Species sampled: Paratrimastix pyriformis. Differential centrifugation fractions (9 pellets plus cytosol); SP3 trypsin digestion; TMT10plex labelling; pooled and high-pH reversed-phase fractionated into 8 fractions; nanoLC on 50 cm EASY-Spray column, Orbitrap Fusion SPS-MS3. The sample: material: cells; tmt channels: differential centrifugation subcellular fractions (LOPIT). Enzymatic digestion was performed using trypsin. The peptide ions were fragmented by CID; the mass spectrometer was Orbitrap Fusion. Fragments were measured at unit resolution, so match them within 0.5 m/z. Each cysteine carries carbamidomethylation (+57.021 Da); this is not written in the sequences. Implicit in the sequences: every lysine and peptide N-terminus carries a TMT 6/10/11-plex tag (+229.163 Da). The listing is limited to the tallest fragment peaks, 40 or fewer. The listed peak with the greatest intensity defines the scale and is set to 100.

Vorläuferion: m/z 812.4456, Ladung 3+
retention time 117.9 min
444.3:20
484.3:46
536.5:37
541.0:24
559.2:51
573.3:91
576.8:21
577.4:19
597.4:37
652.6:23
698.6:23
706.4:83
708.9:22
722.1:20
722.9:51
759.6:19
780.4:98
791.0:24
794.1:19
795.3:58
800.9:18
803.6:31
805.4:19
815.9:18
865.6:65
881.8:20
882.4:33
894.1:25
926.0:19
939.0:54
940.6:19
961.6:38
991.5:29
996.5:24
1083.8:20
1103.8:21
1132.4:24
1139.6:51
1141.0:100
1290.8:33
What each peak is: 444.3 [b2]; 536.5 [y2]; 559.2 [b3]; 573.3 [b6(2+)]; 706.4 [y4]; 722.9 [b9(2+)]; 805.4 [y5]; 815.9 [b10(2+)]; 865.6 [b11(2+)]; 882.4 [y11(2+)]; 894.1 [b12(2+)]; 939.0 [y12(2+)]; 991.5 [y6]; 996.5 [y13(2+)]; 1290.8 [y9]
Leading candidate: VDDNKDLGQ[Deamidated]WVGLCK
How sure: 95%
Mods: deamidation on Q9
Molecular formula: C99[13C]12H178N23[15N]3O32S
Explained intensity: 44%
Bond coverage: 9 of 14
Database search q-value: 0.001
Protein match: 40S ribosomal protein S12 (PAPYR_5805, A0ABQ8UL29)
Position in protein: 336-350
Neutral mass: 2434.315 Da